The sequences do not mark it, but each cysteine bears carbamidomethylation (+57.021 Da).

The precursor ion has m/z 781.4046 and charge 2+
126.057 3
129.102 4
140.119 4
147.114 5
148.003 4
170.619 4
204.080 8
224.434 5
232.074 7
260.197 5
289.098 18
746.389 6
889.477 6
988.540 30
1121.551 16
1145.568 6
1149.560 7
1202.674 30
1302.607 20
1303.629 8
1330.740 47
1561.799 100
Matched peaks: 147.114 (y1), 260.197 (y2), 889.477 (y7), 988.540 (y8), 1202.674 (y10), 1330.740 (y12), 232.074 (b2), 289.098 (b3), 1302.607 (b12), 129.102 (y1-H2O), 204.080 (a2), 1561.799 (prec)
Likeliest peptide: ACGATIVNRTEELK [99%]
Modified residues: only the fixed ones
Theoretical neutral mass: 1560.7930 Da
Backbone bonds with an ion: 7 of 13
Observed mass: 1560.795 Da
Stretches of unproven order: A1-C2, T5-I6, N8-E12

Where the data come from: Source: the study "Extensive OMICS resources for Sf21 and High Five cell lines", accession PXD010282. The study's record names Spodoptera frugiperda and Trichoplusia ni. Proteins were cut into peptides with trypsin. Charge deconvolution was applied to those fragments whose charge was readable.